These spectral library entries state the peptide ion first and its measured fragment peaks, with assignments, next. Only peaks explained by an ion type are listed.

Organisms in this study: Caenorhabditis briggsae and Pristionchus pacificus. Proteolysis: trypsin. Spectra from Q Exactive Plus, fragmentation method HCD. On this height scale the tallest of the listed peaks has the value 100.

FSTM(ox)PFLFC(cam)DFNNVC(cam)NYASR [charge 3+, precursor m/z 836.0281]
175.1193 8 y1
217.0979 4 b2-H2O
229.0937 5 NN internal
231.0802 4 TM(ox)-H2O internal
235.1081 5 b2
245.1280 8 y2-NH3
249.0907 8 TM(ox) internal
262.1196 3 FN internal
262.1509 19 y2
276.0651 11 C(cam)D internal
308.1065 5 FC(cam) internal
318.1451 15 b3-H2O
333.1884 20 y3
336.1561 7 b3
358.2131 8 PFL internal
377.1495 3 y6-NH3++
385.6662 4 y6++
423.1339 13 FC(cam)D internal
465.1800 15 b4-H2O
483.1915 17 b4
496.2522 15 y4
610.2950 23 y5
709.3018 3 b6-H2O
727.3132 8 b6
770.3259 100 y6
776.3970 5 b7-CH4SO
822.3867 8 b7-H2O
840.3972 16 b7
869.3945 28 y7
966.4106 5 y8-NH3
969.4554 5 b8-H2O
983.4376 24 y8
987.4661 7 b8
1003.9320 8 y16-NH3++
1012.4470 5 y16++
1080.4535 8 y9-NH3
1097.4813 21 y9
1227.5267 4 y10-NH3
1244.5503 7 y10
1262.5231 7 b10
1342.5428 4 y11-NH3
1359.5778 9 y11
1519.6063 4 y12
Confidence in the match: 0.99

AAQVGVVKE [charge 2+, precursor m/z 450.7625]
72.0816 56 V immonium
84.0451 32 E-H2O immonium
84.0815 68 K-NH3 immonium
101.0715 100 Q immonium
102.0555 36 E immonium
115.0870 60 a2
143.0817 67 b2
148.0607 13 y1
243.1458 7 a3
256.1653 11 VGV internal
258.1456 8 y2-H2O
271.1401 58 b3
276.1552 51 y2
370.2093 8 b4
370.7182 44 y7-H2O++
375.2254 28 y3
531.3143 51 y5
630.3835 40 y6
741.4203 9 y7-NH3
758.4403 17 y7
Confidence in the match: 0.99

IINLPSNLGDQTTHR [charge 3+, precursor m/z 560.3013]
157.0974 3 PS-CO internal
175.1193 12 y1
185.0927 3 PS internal
199.1807 57 a2
200.1396 27 IN-CO internal
227.1759 17 b2
228.1345 18 IN internal
281.1255 3 PSN-H2O internal
299.1353 6 PSN internal
312.1785 4 y2
341.2183 26 b3
412.2184 5 NLPS internal
514.2722 3 y4
521.2568 4 y9++
604.2946 4 y11-H2O++
604.7918 8 y11-NH3++
613.3002 100 y11++
642.3341 5 y5
661.3248 3 y12-NH3++
669.8424 13 y12++
718.3525 3 y13-NH3++
726.8641 16 y13++
757.3568 4 y6
783.4033 5 y14++
814.3802 22 y7
927.4674 5 y8
1041.4990 4 y9
1128.5415 5 y10
1225.5945 18 y11
Confidence in the match: 0.99